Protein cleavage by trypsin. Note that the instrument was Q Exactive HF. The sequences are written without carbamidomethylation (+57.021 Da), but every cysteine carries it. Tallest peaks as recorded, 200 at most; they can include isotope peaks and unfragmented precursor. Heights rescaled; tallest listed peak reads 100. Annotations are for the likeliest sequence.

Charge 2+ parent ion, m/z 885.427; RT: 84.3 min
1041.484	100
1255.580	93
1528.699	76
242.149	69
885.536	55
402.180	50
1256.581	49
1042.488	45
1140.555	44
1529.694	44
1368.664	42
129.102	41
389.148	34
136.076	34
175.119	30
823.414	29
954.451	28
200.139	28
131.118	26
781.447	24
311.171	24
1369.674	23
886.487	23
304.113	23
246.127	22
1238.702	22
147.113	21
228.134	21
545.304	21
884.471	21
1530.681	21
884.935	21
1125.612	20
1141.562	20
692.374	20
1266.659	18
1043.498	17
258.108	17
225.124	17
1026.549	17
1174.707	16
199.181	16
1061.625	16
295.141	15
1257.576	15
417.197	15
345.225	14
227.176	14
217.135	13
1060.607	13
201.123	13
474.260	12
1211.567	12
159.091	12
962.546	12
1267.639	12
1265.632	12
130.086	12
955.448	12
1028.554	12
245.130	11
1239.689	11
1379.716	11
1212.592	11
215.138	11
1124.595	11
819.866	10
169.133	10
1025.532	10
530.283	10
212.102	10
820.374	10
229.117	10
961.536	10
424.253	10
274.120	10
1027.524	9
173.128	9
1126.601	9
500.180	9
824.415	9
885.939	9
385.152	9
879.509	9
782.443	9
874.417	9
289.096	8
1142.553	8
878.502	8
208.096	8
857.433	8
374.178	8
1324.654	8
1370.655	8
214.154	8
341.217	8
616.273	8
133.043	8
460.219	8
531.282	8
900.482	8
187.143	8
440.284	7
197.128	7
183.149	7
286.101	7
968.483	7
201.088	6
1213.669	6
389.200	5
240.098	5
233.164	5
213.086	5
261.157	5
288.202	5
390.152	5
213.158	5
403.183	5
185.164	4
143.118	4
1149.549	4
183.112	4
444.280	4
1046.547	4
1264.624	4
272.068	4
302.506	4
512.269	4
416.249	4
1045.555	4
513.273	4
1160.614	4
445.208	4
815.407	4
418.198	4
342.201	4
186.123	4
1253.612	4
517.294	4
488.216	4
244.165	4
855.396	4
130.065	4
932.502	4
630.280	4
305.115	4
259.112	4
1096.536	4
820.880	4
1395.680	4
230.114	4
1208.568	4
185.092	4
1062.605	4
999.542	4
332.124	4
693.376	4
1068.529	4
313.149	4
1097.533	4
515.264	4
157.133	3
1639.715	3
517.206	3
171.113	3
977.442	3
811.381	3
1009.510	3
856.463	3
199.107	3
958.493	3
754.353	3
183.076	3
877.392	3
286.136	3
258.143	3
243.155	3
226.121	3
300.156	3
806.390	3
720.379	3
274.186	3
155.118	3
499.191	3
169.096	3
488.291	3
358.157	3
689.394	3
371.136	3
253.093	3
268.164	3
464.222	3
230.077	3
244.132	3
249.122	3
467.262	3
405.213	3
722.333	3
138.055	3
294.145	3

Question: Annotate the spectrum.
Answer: immonium C(cam) 133.04, int(AV-CO) 143.12, int(AV) 171.11, y1 175.12, int(AE-H2O) 183.08, int(AE) 201.09, int(ID-CO) 201.12, a2 214.15, b2-NH3 225.12, int(ID) 229.12, b2 242.15, b2 iso1 243.16, int(CI-CO) 246.13, int(CI) 274.12, y2 274.19, int(QC) 289.10, int(EAV) 300.16, y3 345.23, b3-NH3 385.15, int(CID) 389.15, int(CID) iso1 390.15, b3 402.18, b3 iso1 403.18, int(CIDV) 488.22, b4 515.26, int(QCID) 517.21, y5 545.30, y6 692.37, y6 iso1 693.38, y7-NH3 806.39, y14-H2O^2 819.87, y14-H2O^2 iso1 820.37, y14-H2O^2 iso2 820.88, y7 823.41, y7 iso1 824.42, y8 954.45, y8 iso1 955.45, y9 1041.48, y9 iso1 1042.49, y9 iso2 1043.50, y10 1140.56, y10 iso1 1141.56, y11 1255.58, y11 iso1 1256.58, y11 iso2 1257.58, y12 1368.66, y12 iso1 1369.67, y13 1528.70, y13 iso1 1529.69, y14-NH3 1639.72

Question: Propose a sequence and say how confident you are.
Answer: {"IQCIDVSMMFAEAVR": "almost certain, 99%"}